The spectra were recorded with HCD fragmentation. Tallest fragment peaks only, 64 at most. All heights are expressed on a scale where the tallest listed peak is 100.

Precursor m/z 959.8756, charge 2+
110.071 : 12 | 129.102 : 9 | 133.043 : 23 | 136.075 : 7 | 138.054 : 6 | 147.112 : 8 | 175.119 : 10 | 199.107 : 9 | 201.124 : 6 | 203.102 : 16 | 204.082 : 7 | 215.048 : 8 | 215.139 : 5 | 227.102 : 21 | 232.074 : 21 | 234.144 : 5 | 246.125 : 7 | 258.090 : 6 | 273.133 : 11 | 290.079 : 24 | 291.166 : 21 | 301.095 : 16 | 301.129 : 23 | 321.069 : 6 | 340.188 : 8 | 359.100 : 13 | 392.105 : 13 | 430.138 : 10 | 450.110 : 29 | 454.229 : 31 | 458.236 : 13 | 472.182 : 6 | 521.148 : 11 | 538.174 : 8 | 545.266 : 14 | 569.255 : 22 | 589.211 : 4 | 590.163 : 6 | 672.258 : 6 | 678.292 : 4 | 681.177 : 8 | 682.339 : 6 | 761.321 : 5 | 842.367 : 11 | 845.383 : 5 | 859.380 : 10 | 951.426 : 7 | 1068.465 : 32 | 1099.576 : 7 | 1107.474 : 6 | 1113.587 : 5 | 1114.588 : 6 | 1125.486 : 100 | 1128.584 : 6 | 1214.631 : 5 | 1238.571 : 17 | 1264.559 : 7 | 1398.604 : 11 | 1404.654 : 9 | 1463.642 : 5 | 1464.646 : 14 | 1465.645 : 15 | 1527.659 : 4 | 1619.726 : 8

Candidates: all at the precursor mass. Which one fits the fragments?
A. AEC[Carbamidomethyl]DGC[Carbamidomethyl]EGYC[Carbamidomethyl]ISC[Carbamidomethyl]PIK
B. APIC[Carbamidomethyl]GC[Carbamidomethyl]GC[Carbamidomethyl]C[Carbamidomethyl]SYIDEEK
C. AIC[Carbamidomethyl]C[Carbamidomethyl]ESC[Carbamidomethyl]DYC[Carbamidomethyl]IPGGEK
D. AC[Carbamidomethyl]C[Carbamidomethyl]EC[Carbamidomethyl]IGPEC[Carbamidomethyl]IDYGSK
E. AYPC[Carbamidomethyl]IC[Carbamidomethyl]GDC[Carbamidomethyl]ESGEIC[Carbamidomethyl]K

Best fit: D
Matching the b and y ions to the spectrum gives 1 for A, 1 for B, 1 for C, 15 for D and 1 for E.

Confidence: 99%
Fragment matches: 147.112 [y1+], 234.144 [y2+], 291.166 [y3+], 454.229 [y4+], 569.255 [y5+], 682.339 [y6+], 842.367 [y7+], 1068.465 [y9+], 1125.486 [y10+], 1238.571 [y11+], 1398.604 [y12+], 232.074 [b2+], 392.105 [b3+], 521.148 [b4+], 681.177 [b5+], 129.102 [y1-H2O+], 1107.474 [y10-H2O+], 204.082 [a2+], 199.107 [int(PE-CO)], 227.102 [int(PE)], 290.079 [int(C[Carbamidomethyl]E)], 321.069 [int(C[Carbamidomethyl]C[Carbamidomethyl])], 450.110 [int(C[Carbamidomethyl]C[Carbamidomethyl]E)], 133.043 [immonium C(cam)], 136.075 [immonium Y]